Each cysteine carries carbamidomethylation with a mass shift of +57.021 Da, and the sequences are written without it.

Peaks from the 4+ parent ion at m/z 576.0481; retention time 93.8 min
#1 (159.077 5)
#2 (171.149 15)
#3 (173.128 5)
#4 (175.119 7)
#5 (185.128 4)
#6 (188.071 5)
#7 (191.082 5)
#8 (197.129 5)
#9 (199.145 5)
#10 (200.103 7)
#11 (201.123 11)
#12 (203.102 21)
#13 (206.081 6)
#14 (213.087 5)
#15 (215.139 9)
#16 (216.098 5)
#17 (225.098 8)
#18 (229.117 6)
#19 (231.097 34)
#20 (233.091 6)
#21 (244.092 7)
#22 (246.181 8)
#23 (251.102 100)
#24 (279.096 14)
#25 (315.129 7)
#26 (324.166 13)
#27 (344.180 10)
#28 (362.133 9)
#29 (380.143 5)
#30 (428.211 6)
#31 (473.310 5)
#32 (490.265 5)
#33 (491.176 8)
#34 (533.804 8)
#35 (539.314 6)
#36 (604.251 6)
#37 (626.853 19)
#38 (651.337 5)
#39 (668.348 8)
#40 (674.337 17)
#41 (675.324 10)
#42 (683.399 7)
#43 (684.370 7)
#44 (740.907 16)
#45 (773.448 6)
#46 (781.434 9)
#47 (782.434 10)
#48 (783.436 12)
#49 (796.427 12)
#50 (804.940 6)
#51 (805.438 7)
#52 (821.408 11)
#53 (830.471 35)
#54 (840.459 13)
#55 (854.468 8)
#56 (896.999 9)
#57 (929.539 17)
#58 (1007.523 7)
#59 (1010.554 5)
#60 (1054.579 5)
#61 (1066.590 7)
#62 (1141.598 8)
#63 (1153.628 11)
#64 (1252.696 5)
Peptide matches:
* DYTELAQDIVSHVGGKDNIVK, 99%
Formula: C100H161N27O35
Theoretical neutral mass: 2300.1648 Da
Share of listed intensity explained: 69%
Measured neutral mass: 2300.163 Da
What each peak is:
- 246.18: y2
- 473.31: y4
- 773.45: y7
- 830.47: y8
- 929.54: y9
- 1066.59: y10
- 533.80: y10++
- 1153.63: y11
- 1252.70: y12
- 626.85: y12++
- 683.40: y13++
- 740.91: y14++
- 804.94: y15++
- 840.46: y16++
- 897.00: y17++
- 279.10: b2
- 380.14: b3
- 796.43: y15-NH3++
- 362.13: b3-H2O
- 491.18: b4-H2O
- 251.10: a2
- 185.13: int. LA
- 200.10: int. AQ
- 201.12: int. DI-CO
- 203.10: int. TE-CO
- 213.09: int. TE-H2O
- 216.10: int. QD-CO
- 225.10: int. SH
- 229.12: int. DI
- 231.10: int. TE
- 244.09: int. QD
- 315.13: int. AQD
- 324.17: int. VSH
- 344.18: int. TEL
- 428.21: int. LAQD
- 805.44: y15++ 13C

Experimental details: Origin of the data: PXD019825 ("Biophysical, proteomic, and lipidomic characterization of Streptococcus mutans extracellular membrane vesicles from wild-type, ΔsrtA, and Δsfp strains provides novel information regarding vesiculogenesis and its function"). organism=Streptococcus mutans serotype C. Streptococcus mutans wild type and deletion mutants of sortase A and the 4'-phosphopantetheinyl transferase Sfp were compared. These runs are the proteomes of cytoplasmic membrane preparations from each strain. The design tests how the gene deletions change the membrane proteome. Experimental condition: material: cytoplasmic membrane; medium: Terleckyj defined medium; genotype: srtA deletion. The peptides come from proteins digested with trypsin. The mass spectrometer used for acquisition was Q Exactive HF.